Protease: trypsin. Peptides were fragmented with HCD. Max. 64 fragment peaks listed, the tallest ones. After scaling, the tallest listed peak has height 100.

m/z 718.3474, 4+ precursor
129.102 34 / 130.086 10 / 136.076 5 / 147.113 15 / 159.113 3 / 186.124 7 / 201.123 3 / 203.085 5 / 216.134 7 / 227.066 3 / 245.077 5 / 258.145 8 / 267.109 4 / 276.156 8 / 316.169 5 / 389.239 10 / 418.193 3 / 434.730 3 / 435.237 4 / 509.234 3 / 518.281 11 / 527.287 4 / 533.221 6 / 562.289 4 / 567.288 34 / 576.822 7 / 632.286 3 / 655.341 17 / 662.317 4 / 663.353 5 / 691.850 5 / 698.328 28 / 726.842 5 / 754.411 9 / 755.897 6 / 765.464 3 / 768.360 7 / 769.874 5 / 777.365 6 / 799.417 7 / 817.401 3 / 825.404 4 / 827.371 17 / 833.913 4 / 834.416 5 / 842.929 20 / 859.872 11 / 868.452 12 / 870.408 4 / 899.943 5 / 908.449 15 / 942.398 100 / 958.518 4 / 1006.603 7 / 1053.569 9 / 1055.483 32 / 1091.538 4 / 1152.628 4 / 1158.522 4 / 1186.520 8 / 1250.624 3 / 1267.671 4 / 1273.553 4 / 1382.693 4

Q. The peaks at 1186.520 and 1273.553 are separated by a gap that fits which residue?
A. The separation is 87.033, consistent with serine (S) at residue mass 87.032.

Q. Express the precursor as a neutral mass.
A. The m/z less the proton mass (1.00728), all multiplied by 4, is 2869.360 Da.

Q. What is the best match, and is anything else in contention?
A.
1. (pyro)-QLRADMEDLMSSKDDVGKNVHELEK	high

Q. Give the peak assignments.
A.
ion	m/z
y1-H2O	129.102
y1-NH3	130.086
y1	147.113
GK internal	186.124
SK internal	216.134
ED-H2O internal	227.066
ED internal	245.077
y2-H2O	258.145
HE internal	267.109
y2	276.156
y3	389.239
SSKD internal	418.193
y7++	434.730
b4-NH3	435.237
HELE internal	509.234
y4	518.281
y9++	527.287
y15+++	562.289
b5	567.288
y10++	576.822
y5	655.341
y23++++	662.317
y12++	691.850
b6	698.328
y6	754.411
y13++	755.897
y14++	799.417
b7	827.371
y15-NH3++	834.416
y15++	842.929
b15++	859.872
y7	868.452
y16-NH3++	899.943
y16++	908.449
b8	942.398
y9	1053.569
b9	1055.483
y10	1152.628
a10	1158.522
b10	1186.520
y11	1267.671
b11	1273.553
y12	1382.693